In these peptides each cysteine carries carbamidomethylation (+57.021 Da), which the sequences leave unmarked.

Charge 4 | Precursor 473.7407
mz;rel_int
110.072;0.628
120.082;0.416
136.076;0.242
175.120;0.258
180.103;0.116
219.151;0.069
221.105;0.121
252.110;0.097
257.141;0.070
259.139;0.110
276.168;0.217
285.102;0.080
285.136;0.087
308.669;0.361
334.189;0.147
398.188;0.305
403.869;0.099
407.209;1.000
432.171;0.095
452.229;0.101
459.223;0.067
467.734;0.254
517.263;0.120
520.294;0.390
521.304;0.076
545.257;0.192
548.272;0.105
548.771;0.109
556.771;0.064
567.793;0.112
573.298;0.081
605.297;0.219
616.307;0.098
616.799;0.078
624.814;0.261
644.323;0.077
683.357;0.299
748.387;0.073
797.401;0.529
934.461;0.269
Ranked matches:
1. LM(ox)HFVNSLHNYIMTR, high, 99%
Elemental formula: C84H130N24O22S2
Precursor mass error: +5.5 ppm
Explained intensity: 87%
Bonds covered: 11 of 14
Taxon: Homo sapiens
Residues the ladder does not order: L1-H3, S7-L8
Interpreted peaks: y1 at 175.12 | y2 at 276.17 | y3 at 407.21 | y4 at 520.29 | y5 at 683.36 | y6 at 797.40 | y7 at 934.46 | y7²⁺ at 467.73 | y9²⁺ at 567.79 | y10²⁺ at 624.81 | b3 at 398.19 | b4 at 545.26 | b5 at 644.32 | b9²⁺ at 548.27 | b10²⁺ at 605.30 | b10³⁺ at 403.87 | y2-NH3 at 259.14 | y7-NH3²⁺ at 459.22 | y10-NH3²⁺ at 616.31 | b3-CH4SO at 334.19 | a4 at 517.26 | int HN at 252.11 | int HF-CO at 257.14 | int M(ox)H at 285.10 | int HF at 285.14 | int M(ox)HF at 432.17 | int NSLH at 452.23 | immonium H at 110.07 | immonium F at 120.08 | immonium Y at 136.08 | b9²⁺ 13C at 548.77

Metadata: The sample was taken from Homo sapiens. Peptides were produced with trypsin as the protease. Fragmented by HCD.